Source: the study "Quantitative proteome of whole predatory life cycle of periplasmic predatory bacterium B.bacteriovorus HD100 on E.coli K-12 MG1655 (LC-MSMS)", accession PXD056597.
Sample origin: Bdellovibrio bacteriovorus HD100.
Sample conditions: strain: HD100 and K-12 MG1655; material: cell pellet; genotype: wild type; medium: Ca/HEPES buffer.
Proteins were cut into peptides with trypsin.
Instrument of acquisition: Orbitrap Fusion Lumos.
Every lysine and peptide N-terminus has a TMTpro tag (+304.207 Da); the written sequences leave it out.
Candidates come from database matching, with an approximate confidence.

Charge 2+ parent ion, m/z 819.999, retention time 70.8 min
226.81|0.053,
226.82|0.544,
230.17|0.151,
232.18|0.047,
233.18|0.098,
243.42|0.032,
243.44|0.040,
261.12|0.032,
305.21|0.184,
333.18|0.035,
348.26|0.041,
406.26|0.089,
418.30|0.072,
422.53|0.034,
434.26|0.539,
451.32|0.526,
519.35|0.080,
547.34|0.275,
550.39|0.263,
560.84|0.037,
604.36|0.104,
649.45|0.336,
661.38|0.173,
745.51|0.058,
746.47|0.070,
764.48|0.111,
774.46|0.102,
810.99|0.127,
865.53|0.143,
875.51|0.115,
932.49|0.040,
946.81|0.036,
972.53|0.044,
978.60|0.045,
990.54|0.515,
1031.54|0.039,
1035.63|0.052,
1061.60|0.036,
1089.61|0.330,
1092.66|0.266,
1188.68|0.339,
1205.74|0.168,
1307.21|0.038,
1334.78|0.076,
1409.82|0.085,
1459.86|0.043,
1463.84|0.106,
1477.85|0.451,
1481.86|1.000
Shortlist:
  EIGGLTDVVK (confidence 99%)
Formula: C61[13C]14H129N13[15N]4O22 | Theoretical neutral mass: 1637.9849 Da | Matched intensity: 60% | Backbone bonds with an ion: 9 of 9 | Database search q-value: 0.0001 | From protein: Cell division protein FtsA (ftsA, Q6MIG8) | Protein positions: 357-366 | Protein's organism: Bdellovibrio bacteriovorus
Peak assignments: 451.32 y1 +K; 550.39 y2 +V; 649.45 y3 +V; 764.48 y4 +D; 865.53 y5 +T; 1035.63 y7 +GL; 1092.66 y8 +G; 1205.74 y9 +I; 434.26 b1 +E; 547.34 b2 +I; 604.36 b3 +G; 661.38 b4 +G; 774.46 b5 +L; 875.51 b6 +T; 990.54 b7 +D; 1089.61 b8 +V; 1188.68 b9 +V; 746.47 y4-H2O; 972.53 b7-H2O; 406.26 a1; 519.35 a2; 810.99 parent-H2O++; 305.21 whole tag